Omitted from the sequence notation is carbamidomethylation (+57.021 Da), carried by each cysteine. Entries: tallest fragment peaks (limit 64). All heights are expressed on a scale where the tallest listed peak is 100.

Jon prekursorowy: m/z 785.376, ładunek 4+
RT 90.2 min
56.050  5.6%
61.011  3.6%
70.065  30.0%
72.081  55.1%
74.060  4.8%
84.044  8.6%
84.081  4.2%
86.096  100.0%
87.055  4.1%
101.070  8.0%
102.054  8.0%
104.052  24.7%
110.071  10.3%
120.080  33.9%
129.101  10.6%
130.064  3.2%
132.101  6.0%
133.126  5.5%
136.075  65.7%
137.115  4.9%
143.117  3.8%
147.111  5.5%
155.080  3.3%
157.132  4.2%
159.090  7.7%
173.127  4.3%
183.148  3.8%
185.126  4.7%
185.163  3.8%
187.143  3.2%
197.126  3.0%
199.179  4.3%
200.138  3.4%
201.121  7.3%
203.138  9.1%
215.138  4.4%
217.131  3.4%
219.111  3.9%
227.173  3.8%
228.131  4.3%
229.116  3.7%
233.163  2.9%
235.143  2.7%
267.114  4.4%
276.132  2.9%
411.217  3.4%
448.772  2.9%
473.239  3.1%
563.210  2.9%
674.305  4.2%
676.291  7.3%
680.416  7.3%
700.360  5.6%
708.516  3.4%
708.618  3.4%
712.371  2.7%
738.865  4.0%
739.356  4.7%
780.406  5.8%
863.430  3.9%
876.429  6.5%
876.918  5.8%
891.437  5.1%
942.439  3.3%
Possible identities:
1. PFIDLNYMVYMFQYDSTHGKFHGTVK: 60%
What each peak is:
* 70.065 = imm. P
* 72.081 = imm. V
* 74.060 = y1^2
* 84.044 = imm. Q-NH3
* 84.081 = imm. K-NH3
* 86.096 = imm. L/I
* 87.055 = imm. N
* 101.070 = imm. Q
* 104.052 = imm. M
* 110.071 = imm. H
* 120.080 = imm. F
* 129.101 = y1-H2O
* 136.075 = imm. Y
* 147.111 = y1
* 173.127 = internal TV-CO
* 201.121 = internal TV
* 217.131 = a2
* 276.132 = internal FQ
* 473.239 = b4
* 700.360 = b6
* 738.865 = y13^2
* 863.430 = b7
* 876.429 = y15^2

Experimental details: The sample was prepared from Homo sapiens. Sample conditions: strain: U2OS; material: cells; method: SILAC labelling, Q Exactive. The spectra were recorded with HCD fragmentation.